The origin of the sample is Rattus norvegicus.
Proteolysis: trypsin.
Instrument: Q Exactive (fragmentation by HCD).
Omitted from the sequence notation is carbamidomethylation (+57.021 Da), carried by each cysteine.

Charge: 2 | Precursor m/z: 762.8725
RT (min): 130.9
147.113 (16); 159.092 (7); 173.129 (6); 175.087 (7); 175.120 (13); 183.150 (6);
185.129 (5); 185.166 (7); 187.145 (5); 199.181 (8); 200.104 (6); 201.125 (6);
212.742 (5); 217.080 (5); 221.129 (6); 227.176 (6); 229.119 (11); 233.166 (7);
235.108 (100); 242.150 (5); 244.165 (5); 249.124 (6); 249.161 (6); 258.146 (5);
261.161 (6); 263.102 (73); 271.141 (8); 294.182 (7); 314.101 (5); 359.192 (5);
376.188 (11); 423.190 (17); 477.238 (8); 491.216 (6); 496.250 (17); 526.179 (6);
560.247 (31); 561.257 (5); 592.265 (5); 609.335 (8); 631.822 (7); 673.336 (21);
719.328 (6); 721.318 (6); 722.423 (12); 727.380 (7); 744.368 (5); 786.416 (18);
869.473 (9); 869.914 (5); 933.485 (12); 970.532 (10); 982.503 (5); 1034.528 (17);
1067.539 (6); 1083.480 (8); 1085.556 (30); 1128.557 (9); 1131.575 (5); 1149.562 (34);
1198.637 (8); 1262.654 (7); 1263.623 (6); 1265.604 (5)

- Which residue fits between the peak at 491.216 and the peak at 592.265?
  Subtraction gives 101.049, which matches the residue mass of threonine (T) (101.048).

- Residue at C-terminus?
  Lysine (K)

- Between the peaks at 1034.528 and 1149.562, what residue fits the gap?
  It works out to 115.034, which fits aspartate (D) (residue mass 115.027).

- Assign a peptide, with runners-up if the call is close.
  DFIDTFLLHM[Oxidation]EK
Estimated confidence: 99%
Other candidates: none found

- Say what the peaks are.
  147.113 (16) y(1); 159.092 (7) none; 173.129 (6) none; 175.087 (7) none; 175.120 (13) none; 183.150 (6) none;
185.129 (5) none; 185.166 (7) none; 187.145 (5) none; 199.181 (8) LL-CO internal; 200.104 (6) none; 201.125 (6) ID-CO internal;
212.742 (5) none; 217.080 (5) DT internal; 221.129 (6) TF-CO internal; 227.176 (6) LL internal; 229.119 (11) ID internal; 233.166 (7) FI-CO internal;
235.108 (100) a(2); 242.150 (5) none; 244.165 (5) none; 249.124 (6) TF internal; 249.161 (6) none; 258.146 (5) y(2)-H2O;
261.161 (6) FI internal; 263.102 (73) b(2); 271.141 (8) none; 294.182 (7) none; 314.101 (5) none; 359.192 (5) y(3)-CH4SO;
376.188 (11) b(3); 423.190 (17) y(3); 477.238 (8) none; 491.216 (6) b(4); 496.250 (17) y(4)-CH4SO; 526.179 (6) none;
560.247 (31) y(4); 561.257 (5) none; 592.265 (5) b(5); 609.335 (8) y(5)-CH4SO; 631.822 (7) y(10)++; 673.336 (21) y(5);
719.328 (6) none; 721.318 (6) b(6)-H2O; 722.423 (12) y(6)-CH4SO; 727.380 (7) none; 744.368 (5) none; 786.416 (18) y(6);
869.473 (9) none; 869.914 (5) none; 933.485 (12) y(7); 970.532 (10) y(8)-CH4SO; 982.503 (5) none; 1034.528 (17) y(8);
1067.539 (6) none; 1083.480 (8) none; 1085.556 (30) y(9)-CH4SO; 1128.557 (9) none; 1131.575 (5) none; 1149.562 (34) y(9);
1198.637 (8) y(10)-CH4SO; 1262.654 (7) y(10); 1263.623 (6) none; 1265.604 (5) none